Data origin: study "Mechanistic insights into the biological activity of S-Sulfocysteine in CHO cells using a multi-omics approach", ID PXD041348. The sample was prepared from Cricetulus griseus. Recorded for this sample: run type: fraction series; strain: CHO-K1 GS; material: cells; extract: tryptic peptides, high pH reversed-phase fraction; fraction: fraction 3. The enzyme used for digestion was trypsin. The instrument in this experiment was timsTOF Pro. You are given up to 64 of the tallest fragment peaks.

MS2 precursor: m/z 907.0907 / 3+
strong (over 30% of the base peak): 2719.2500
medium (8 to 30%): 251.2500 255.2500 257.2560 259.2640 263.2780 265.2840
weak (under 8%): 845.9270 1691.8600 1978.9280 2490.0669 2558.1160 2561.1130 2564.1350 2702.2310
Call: (tmtpro)-YTGDK(tmtpro)C(cam)ELDQC(cam)WGYC(cam)R
Confidence: low
Precursor neutral mass: 2718.250 Da
Ion assignments: b9(2+) (845.93), b11 (1978.93), precursor (2719.25)